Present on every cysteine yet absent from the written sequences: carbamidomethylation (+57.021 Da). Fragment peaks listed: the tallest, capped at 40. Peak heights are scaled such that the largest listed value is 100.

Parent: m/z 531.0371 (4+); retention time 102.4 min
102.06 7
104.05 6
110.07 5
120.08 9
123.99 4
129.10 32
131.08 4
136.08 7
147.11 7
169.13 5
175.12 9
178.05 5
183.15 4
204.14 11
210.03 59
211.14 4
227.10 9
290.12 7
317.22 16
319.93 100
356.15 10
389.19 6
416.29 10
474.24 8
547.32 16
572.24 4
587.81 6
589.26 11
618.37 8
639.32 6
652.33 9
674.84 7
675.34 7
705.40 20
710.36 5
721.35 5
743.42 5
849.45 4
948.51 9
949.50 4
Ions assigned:
m/z 147.11: y1 +K
m/z 204.14: y2 +G
m/z 317.22: y3 +L
m/z 416.29: y4 +V
m/z 547.32: y5 +M
m/z 618.37: y6 +A
m/z 705.40: y7 +S
m/z 948.51: b9
m/z 587.81: b11(2+) +PE
m/z 652.33: b12(2+) +E
m/z 129.10: y1-H2O
m/z 211.14: b2-NH3
m/z 290.12: int(SAM)
m/z 356.15: int(PEE)
m/z 389.19: int(SAMV)
m/z 102.06: imm(E)
m/z 104.05: imm(M)
m/z 120.08: imm(F)
First choice: VKGTDKTFAPEEISAMVLGK [99%]
Chemical formula: C94H157N23O30S
Monoisotopic mass: 2120.1187 Da
Mass error: +0.3 ppm
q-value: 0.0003
Measured neutral mass: 2120.119 Da

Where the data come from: The sample under study is from Dreissena rostriformis bugensis. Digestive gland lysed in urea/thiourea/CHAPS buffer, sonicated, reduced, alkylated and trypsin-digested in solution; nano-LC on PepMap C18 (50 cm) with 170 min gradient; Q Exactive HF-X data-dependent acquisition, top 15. Experimental condition: material: digestive gland. Proteins were subjected to digestion with trypsin. The mass spectrometer was Q Exactive HF-X.